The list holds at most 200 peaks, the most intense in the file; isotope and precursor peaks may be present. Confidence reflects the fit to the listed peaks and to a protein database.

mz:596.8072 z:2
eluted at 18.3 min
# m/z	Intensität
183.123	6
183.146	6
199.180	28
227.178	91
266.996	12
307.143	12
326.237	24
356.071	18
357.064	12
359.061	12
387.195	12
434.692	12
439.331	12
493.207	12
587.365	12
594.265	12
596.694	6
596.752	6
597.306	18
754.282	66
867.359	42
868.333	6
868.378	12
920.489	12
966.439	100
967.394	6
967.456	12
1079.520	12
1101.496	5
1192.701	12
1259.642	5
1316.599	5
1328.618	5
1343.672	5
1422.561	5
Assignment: LLVLC[Carbamidomethyl]TADC[Carbamidomethyl]K, probability 99%
PTMs: carbamidomethylation on C5 and carbamidomethylation on C9; Explained intensity: 65%; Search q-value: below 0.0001; Measured neutral mass: 1191.600 Da; Stretches of unproven order: A7-D8, C9-K10
Peak identities: a2 = 199.18 | b2 = 227.18 | y2 = 307.14 | b3 = 326.24 | b4 = 439.33 | y4 = 493.21 | y5 = 594.27 | y6 = 754.28 | y7 = 867.36 | y8 = 966.44 | y9 = 1079.52

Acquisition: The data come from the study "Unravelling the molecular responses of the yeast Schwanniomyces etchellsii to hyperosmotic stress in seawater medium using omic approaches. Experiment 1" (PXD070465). Conditions of this sample: organism: Schwanniomyces etchellsii; strain: CECT 11406; material: yeast cells. Digest: trypsin. The mass spectrometer was TripleTOF 6600+.